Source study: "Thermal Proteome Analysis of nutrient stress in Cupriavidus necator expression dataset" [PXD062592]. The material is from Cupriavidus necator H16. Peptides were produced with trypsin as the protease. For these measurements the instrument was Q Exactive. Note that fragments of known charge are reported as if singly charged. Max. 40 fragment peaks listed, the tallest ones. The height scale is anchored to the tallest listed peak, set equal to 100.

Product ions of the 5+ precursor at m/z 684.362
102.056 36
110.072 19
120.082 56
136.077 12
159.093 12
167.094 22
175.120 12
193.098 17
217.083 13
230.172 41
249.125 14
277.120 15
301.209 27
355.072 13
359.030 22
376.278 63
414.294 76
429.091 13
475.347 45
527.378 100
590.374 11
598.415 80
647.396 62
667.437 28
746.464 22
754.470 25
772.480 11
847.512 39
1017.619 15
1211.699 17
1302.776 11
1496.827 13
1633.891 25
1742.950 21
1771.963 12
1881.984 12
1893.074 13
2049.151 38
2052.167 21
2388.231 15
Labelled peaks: 376.278 [y1 +K(+229.16)] | 475.347 [y2 +V] | 590.374 [y3 +D] | 647.396 [y4 +G] | 746.464 [y5 +V] | 847.512 [y6 +T] | 1017.619 [y8 +GI] | 1211.699 [y9 +H(+57.02)] | 1496.827 [y12 +LGD] | 1633.891 [y13 +H] | 2388.231 [y19] | 301.209 [b1 +(+229.16)-A] | 414.294 [b2 +L] | 527.378 [b3 +L] | 598.415 [b4 +A] | 772.480 [b6 +SS] | 1881.984 [y15-17] | 667.437 [b5-18] | 754.470 [b6-18] | 217.083 [int SE] | 249.125 [int EF-28] | 277.120 [int EF] | 102.056 [Imm-E] | 110.072 [Imm-H] | 120.082 [Imm-F] | 230.172 [intact tag]
First choice: (+229.16)-ALLASSEEFENVQHHLGDH(+57.02)GITVGDVK(+229.16) (0.70) or other (0.30)